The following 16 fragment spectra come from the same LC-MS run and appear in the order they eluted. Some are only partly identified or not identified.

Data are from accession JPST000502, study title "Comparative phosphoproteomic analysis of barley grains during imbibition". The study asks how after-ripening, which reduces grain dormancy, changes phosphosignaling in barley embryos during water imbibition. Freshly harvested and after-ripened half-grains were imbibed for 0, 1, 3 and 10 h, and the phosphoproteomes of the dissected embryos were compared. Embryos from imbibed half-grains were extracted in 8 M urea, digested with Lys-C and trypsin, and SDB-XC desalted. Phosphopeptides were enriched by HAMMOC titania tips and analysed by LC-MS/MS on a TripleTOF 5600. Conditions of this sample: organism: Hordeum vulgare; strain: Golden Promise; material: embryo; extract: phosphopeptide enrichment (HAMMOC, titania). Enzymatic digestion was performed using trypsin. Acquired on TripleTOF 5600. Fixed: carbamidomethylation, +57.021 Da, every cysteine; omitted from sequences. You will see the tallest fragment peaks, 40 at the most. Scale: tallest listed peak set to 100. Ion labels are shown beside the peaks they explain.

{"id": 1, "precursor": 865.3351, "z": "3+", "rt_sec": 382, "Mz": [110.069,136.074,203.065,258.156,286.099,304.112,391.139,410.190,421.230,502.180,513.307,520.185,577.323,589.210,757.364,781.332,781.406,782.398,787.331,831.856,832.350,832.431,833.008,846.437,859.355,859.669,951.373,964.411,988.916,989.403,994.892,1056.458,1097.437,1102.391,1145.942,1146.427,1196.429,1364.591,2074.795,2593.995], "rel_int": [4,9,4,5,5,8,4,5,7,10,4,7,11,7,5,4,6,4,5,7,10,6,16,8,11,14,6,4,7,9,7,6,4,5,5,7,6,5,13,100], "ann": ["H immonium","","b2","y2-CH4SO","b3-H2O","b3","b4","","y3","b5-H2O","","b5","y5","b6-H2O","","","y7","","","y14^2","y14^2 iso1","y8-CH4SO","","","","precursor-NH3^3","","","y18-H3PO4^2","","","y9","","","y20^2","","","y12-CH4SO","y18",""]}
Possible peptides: {"SDTSESSAS[Phospho]PHNEECDGFGVVM[Oxidation]R": "65%", "SDTSESS[Phospho]ASPHNEECDGFGVVM[Oxidation]R": "15%", "SDTSES[Phospho]SASPHNEECDGFGVVM[Oxidation]R": "10%"}

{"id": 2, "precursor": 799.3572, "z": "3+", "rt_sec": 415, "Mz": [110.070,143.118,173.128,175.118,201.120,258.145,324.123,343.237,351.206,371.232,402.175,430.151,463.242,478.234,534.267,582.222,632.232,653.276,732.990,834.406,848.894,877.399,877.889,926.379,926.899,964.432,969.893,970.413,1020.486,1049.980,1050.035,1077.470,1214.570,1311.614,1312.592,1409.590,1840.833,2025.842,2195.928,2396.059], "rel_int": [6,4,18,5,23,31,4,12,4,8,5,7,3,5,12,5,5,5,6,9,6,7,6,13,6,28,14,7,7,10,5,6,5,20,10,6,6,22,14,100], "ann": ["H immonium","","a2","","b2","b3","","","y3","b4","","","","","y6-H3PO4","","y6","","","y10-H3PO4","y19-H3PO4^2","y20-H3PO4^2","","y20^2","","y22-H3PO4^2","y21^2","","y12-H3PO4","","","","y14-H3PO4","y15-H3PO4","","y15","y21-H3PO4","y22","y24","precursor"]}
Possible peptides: {"SIGLSSGGAEQPHGGEGGSVGGS[Phospho]FGK": "85%"}
Cleavages seen: 8 of 25; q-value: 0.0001; Stretches of unproven order: S1-I2, G7-Q11, P12-V20, G21-S23, F24-K26

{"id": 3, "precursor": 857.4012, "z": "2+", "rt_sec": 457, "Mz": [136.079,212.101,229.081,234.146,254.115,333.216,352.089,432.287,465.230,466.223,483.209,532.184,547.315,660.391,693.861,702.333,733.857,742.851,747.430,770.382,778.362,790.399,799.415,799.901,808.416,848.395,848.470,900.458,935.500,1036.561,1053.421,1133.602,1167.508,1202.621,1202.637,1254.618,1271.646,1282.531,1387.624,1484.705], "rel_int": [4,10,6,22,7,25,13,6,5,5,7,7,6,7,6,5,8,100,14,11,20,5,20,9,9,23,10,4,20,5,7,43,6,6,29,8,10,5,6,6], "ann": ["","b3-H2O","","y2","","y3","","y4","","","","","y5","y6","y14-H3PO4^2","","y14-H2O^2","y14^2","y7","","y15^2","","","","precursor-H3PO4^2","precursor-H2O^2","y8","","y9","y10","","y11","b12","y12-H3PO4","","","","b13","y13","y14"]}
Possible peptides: {"GTAPSS[Phospho]PTSTSLDVVSK": "95%"}
Cleavages seen: 13 of 16; Stretches of unproven order: G1-T2, S5-S6, S16-K17

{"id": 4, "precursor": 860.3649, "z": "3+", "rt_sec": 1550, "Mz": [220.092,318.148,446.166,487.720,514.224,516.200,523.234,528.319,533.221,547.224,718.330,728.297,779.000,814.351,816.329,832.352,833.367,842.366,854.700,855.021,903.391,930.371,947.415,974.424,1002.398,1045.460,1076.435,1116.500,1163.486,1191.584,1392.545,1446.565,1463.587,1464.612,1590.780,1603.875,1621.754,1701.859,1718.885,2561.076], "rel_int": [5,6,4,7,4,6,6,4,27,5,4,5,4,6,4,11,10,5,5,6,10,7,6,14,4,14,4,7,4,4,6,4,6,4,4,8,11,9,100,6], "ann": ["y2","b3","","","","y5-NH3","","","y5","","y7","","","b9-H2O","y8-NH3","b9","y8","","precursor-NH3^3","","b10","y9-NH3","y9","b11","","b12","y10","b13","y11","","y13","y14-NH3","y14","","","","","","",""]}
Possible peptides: {"M[Oxidation]GLGEAADAAAAAADNSENDGKPSENS": "99%"}
Cleavages seen: 14 of 26; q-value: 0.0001; Stretches of unproven order: M1-L3, G4-A9, D15-N16, G21-K22, P23-E25, N26-S27

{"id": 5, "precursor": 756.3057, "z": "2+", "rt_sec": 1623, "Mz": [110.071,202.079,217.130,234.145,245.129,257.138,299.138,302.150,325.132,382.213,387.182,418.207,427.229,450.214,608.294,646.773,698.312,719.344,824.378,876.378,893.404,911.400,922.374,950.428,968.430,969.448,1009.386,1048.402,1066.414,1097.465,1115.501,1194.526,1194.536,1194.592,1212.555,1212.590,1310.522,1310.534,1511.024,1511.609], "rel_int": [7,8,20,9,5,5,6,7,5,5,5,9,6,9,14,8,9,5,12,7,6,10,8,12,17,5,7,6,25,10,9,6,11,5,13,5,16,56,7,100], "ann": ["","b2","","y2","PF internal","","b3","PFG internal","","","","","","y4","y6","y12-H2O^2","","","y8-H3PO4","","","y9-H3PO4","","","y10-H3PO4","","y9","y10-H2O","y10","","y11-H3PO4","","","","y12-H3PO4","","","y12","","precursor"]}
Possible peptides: {"SNPFGSS[Phospho]FGTSESK": "90%", "SNPFGS[Phospho]SFGTSESK": "10%"}
Cleavages seen: 7 of 13; Stretches of unproven order: S1-N2, S6-F8, G9-T10, S11-E12, S13-K14

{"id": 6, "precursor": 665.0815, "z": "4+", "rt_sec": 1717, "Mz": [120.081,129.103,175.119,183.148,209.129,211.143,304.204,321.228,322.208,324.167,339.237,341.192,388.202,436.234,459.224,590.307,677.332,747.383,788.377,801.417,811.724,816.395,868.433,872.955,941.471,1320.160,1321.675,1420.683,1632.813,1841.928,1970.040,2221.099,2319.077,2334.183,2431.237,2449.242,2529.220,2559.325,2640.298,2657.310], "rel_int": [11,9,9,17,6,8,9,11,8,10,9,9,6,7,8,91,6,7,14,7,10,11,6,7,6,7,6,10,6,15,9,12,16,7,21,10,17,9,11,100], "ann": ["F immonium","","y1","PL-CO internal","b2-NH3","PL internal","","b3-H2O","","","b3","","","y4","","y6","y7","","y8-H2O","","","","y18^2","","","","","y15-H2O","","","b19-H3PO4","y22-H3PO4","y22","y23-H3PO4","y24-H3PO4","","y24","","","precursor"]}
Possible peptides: {"KPLPS[Phospho]RYPSLGTGGGFRESPGGGFR": "70%", "KPLPSRYPSLGTGGGFRES[Phospho]PGGGFR": "10%", "KPLPSRYPS[Phospho]LGTGGGFRESPGGGFR": "5%"}

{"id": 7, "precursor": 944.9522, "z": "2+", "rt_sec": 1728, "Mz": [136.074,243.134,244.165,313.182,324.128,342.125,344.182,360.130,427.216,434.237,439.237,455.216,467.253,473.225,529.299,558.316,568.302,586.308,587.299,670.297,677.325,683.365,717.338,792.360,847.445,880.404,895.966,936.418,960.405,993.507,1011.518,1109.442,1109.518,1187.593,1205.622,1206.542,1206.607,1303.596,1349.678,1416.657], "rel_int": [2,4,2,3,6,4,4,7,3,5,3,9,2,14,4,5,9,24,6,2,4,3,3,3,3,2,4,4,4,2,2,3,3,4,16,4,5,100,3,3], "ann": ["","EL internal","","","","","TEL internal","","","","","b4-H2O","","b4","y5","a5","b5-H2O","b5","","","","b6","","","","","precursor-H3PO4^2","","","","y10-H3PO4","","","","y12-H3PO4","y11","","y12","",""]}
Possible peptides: {"ETELLPPPNTST[Phospho]PDAVK": "50%", "ETELLPPPNTS[Phospho]TPDAVK": "25%", "ETELLPPPNT[Phospho]STPDAVK": "15%"}

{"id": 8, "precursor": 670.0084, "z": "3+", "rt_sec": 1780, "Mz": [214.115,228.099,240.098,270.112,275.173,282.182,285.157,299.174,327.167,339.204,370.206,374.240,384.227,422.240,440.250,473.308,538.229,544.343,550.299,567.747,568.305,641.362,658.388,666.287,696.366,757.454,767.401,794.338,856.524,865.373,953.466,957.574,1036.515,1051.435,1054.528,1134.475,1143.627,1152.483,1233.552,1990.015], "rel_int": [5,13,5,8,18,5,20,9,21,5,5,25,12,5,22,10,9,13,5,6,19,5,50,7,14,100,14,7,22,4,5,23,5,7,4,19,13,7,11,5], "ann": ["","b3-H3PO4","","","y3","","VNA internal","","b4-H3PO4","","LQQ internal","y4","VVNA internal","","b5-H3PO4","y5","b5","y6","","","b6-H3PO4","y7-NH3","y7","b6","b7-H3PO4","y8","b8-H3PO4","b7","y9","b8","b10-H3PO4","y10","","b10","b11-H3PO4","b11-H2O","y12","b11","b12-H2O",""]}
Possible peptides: {"TGS[Phospho]VLQQAGETVVNAVVGAK": "75%", "T[Phospho]GSVLQQAGETVVNAVVGAK": "25%"}

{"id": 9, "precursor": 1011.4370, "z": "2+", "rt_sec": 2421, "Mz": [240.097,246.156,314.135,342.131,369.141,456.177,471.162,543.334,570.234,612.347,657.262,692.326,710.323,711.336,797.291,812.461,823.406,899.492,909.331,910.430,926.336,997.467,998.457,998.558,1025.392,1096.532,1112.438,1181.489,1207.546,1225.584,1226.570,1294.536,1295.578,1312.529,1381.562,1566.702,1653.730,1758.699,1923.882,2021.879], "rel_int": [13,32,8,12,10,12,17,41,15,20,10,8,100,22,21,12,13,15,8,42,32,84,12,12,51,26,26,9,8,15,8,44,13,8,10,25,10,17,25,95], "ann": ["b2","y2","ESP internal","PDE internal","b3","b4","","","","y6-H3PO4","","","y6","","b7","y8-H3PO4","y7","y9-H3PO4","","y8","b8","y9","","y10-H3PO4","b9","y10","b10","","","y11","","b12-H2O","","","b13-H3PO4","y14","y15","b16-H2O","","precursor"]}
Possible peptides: {"[Gln->pyro-Glu]-QQESPDEEVSSLS[Phospho]PTVAR": "98%"}
Cleavages seen: 10 of 17; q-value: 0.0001; Stretches of unproven order: Q1-Q2, P5-E7, S13-V16, A17-R18

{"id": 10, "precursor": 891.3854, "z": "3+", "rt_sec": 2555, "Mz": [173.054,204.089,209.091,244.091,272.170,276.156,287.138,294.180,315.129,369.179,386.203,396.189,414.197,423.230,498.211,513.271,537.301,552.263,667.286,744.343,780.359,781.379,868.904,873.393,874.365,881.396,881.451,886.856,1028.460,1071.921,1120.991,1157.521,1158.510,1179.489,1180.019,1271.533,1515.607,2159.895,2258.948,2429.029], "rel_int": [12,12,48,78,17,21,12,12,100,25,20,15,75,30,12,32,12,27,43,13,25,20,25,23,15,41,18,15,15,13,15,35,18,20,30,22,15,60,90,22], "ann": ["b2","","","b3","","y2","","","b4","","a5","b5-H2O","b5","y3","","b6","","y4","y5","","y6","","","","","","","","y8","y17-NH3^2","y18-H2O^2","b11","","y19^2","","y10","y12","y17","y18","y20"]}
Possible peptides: {"DGAAVVEEEKEEDNEM[Oxidation]TLDEFEK": "99%"}
Cleavages seen: 13 of 22; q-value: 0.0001; Stretches of unproven order: D1-G2, E7-E11, E12-D13, N14-E15, M16-T17, E22-K23

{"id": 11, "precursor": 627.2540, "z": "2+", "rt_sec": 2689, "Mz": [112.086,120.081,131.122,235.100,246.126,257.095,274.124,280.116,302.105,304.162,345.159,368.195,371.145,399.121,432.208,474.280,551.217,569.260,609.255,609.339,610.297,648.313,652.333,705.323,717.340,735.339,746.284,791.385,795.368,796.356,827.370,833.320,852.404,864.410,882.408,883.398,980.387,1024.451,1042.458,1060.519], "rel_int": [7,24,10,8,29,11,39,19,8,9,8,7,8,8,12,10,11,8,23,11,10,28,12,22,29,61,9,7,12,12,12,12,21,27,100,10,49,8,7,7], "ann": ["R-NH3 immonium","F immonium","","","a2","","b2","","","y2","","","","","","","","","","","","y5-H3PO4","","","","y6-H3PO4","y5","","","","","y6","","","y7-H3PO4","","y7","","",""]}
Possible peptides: {"LCFSS[Phospho]FQER": "99%"}
Cleavages seen: 4 of 8; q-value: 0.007; Stretches of unproven order: L1-C2, S5-Q7, E8-R9

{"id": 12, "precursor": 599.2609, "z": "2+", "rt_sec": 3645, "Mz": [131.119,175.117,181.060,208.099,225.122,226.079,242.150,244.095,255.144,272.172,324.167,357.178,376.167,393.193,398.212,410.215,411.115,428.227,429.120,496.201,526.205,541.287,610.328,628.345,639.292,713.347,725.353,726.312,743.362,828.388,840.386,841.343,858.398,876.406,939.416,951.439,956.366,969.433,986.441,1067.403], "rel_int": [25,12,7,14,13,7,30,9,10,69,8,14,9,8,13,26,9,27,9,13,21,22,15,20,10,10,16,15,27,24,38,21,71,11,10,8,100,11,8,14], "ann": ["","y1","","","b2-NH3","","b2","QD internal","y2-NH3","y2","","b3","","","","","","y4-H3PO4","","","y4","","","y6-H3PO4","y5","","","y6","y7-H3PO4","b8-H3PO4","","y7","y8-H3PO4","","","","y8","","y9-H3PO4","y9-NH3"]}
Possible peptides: {"IQDDSISS[Phospho]PR": "95%", "IQDDSIS[Phospho]SPR": "5%"}
Cleavages seen: 7 of 9; Stretches of unproven order: I1-Q2, S7-S8

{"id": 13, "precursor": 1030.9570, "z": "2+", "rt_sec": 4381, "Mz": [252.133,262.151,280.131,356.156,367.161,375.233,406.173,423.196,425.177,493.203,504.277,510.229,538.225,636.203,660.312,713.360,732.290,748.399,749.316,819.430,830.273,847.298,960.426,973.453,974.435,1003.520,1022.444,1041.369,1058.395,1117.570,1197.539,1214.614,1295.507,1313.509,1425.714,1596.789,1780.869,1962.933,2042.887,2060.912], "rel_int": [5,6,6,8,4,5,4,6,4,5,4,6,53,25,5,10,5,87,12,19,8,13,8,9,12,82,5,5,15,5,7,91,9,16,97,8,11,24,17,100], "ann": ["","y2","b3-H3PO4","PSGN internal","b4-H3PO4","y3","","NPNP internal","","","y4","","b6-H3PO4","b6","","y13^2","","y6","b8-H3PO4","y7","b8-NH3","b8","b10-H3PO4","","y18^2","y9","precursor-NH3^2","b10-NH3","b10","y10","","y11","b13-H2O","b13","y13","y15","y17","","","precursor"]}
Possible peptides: {"[Acetyl]-AS[Phospho]PSGNPNPNPSAPFELSR": "90%", "[Acetyl]-ASPS[Phospho]GNPNPNPSAPFELSR": "5%"}
Cleavages seen: 12 of 18; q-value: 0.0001; Stretches of unproven order: P3-S4, G5-N6, P7-N8, P11-S12, P14-F15, S18-R19

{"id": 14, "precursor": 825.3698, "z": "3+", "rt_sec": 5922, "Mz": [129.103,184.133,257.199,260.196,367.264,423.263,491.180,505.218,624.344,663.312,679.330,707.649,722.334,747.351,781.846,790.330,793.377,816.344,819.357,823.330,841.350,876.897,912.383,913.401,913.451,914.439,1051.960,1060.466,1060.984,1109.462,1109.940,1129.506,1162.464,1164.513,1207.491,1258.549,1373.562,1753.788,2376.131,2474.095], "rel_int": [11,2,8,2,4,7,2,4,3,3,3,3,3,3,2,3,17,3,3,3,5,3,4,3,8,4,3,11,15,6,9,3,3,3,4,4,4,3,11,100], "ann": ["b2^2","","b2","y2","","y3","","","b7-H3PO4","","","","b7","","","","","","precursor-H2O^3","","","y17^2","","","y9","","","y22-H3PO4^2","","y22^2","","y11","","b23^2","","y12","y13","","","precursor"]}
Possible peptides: {"KKPS[Phospho]GGSHGGKDESEGGGFGDYLK": "55%", "KKPSGGS[Phospho]HGGKDESEGGGFGDYLK": "35%"}

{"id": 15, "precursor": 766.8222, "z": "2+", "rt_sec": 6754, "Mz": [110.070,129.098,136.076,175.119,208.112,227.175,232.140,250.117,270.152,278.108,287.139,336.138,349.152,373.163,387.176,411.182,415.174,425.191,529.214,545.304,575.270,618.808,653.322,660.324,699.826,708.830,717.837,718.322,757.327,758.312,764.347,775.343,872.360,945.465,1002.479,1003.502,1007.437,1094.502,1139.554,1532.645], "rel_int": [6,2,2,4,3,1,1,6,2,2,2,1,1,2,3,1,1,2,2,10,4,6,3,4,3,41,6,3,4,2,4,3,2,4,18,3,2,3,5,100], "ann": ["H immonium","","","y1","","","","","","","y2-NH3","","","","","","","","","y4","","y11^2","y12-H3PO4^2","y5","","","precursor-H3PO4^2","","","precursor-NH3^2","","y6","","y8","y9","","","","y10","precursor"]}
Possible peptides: {"[Acetyl]-SS[Phospho]PHGGLDDQIER": "75%", "[Acetyl]-S[Phospho]SPHGGLDDQIER": "25%"}

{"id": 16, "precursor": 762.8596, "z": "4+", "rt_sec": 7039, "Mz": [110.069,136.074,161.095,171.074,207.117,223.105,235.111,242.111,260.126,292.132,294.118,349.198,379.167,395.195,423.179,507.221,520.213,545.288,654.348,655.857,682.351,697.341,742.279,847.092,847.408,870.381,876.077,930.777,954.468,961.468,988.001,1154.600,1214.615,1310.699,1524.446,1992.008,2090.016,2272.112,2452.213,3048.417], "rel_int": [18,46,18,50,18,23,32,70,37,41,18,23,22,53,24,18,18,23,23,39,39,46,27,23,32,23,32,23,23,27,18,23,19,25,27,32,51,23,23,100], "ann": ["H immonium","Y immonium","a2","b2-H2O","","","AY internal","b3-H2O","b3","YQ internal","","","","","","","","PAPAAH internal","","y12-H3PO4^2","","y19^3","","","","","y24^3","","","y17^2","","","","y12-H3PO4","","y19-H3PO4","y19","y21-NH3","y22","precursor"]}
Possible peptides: {"TSAYSSYQAPAPAAHHPPAQVSS[Phospho]PSFRR": "35%", "TSAYSSYQAPAPAAHHPPAQVSSPS[Phospho]FRR": "10%", "TSAYSSYQAPAPAAHHPPAQVS[Phospho]SPSFRR": "10%"}